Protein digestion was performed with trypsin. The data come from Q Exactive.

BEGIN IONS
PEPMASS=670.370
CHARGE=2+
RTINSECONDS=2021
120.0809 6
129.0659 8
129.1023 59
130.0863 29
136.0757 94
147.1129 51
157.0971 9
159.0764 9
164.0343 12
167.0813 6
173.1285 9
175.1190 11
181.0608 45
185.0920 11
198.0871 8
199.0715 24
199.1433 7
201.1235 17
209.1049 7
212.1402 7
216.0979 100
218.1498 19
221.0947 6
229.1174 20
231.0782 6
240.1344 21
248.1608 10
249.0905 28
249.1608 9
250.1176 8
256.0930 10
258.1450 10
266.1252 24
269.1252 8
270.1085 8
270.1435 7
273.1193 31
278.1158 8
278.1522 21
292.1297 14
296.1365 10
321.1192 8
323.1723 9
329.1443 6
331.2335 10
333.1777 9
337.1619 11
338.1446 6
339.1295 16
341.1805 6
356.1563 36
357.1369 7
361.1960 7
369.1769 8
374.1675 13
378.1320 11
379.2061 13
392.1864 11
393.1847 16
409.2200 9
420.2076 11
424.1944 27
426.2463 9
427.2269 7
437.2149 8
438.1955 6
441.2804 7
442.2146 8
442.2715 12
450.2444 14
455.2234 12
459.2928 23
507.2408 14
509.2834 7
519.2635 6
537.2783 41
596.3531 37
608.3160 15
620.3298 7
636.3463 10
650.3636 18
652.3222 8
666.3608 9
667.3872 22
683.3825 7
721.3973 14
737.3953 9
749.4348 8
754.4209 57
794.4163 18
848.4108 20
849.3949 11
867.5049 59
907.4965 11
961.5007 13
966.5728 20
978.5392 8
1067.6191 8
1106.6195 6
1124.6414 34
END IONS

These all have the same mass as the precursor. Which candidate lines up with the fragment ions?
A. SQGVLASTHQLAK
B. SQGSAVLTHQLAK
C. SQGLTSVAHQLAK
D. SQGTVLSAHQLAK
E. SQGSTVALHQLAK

D

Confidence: 0.99
Marked peaks:
* 216.0979 = b2
* 867.5049 = y8
* 129.1023 = y1-18
* 754.4209 = y7
* 147.1129 = y1
* 596.3531 = y5
* 356.1563 = b4-18
* 1124.6414 = y11
* 273.1193 = b3
* 130.0863 = y1-17
* 424.1944 = SAHQ internal
* 199.0715 = b2-17
* 266.1252 = HQ internal
* 459.2928 = y4
* 667.3872 = y6
* 240.1344 = GTV-18 internal
* 966.5728 = y9
* 218.1498 = y2
* 650.3636 = y6-17
* 201.1235 = y2-17
* 450.2444 = AHQL internal
* 379.2061 = HQL internal
* 374.1675 = b4
* 455.2234 = b5-18
* 337.1619 = AHQ internal
* 256.0930 = b3-17
* 296.1365 = SAH internal
* 258.1450 = GTV internal
* 331.2335 = y3
* 159.0764 = GT internal
* 737.3953 = y7-17
* 409.2200 = LSAH internal
* 1067.6191 = y10
* 198.0871 = b2-18
* 357.1369 = b4-17
* 441.2804 = y4-18
* 209.1049 = AH internal